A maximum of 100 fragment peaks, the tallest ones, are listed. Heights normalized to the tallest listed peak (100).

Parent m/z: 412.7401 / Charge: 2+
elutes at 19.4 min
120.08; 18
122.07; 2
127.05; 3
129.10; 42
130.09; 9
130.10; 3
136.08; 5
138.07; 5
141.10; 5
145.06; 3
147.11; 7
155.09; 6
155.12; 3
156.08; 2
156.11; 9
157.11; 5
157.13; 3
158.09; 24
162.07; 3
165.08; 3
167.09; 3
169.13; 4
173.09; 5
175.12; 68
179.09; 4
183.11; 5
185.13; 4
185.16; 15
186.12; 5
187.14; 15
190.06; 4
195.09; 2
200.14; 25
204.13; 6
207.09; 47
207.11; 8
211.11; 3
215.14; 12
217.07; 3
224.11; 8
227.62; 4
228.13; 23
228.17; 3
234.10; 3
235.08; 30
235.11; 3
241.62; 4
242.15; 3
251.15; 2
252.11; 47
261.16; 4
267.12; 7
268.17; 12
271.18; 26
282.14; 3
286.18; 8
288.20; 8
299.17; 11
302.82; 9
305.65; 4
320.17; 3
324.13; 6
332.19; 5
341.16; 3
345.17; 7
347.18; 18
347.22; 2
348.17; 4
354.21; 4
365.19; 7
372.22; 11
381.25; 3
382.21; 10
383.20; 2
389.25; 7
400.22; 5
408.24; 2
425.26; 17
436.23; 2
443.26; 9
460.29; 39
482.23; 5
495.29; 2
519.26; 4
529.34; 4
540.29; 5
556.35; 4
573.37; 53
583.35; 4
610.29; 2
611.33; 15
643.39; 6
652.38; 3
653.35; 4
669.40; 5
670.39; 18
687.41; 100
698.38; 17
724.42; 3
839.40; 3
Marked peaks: 175.12 -> y_1 +R, 288.20 -> y_2 +L, 389.25 -> y_3 +T, 460.29 -> y_4 +A, 573.37 -> y_5 +I, 687.41 -> y_6 +N, 252.11 -> b_2 +HN, 365.19 -> b_3 +I, 436.23 -> b_4 +A, 157.11 -> y_1-18, 158.09 -> y_1-17, 271.18 -> y_2-17, 372.22 -> y_3-17, 443.26 -> y_4-17, 556.35 -> y_5-17, 669.40 -> y_6-18, 670.39 -> y_6-17, 234.10 -> b_2-18, 235.08 -> b_2-17, 347.18 -> b_3-18, 519.26 -> b_5-18, 224.11 -> a_2, 408.24 -> a_4, 157.13 -> internal-IA-28, 173.09 -> internal-AT, 185.13 -> internal-IA, 187.14 -> internal-TL-28, 200.14 -> internal-NI-28, 215.14 -> internal-TL, 228.13 -> internal-NI, 268.17 -> internal-IAT-18, 286.18 -> internal-IAT, 299.17 -> internal-NIA, 400.22 -> internal-NIAT
First choice: HNIATLR
Estimated confidence: very strong
Elemental formula: C35H61N13O10; Theoretical neutral mass: 823.4664 Da; Precursor error: -1.0 ppm; Share of listed intensity explained: 60%; Cleavages seen: 6 of 6; Protein match: Iron-sulfur cluster carrier protein (PMI0648, B4ESY7); Precursor neutral mass: 823.466 Da; Order not fixed by the main ion series: none

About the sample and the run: The study's record names Candida albicans and Proteus mirabilis HI4320. Pellets were bead-beaten in SDS lysis buffer; supernatants were concentrated on C4 SPE. Proteins were reduced, alkylated, acetone-precipitated and digested with trypsin/LysC. Nano-LC on a 50 cm C18 column, positive ESI, Q Exactive HF data-dependent Top15 HCD, label-free. Recorded for this sample: strain: HI4320; medium: KBM cell culture medium; treatment: none (unconditioned medium); time: 5 h. The sample was digested using trypsin. The experiment used Q Exactive HF as its mass spectrometer.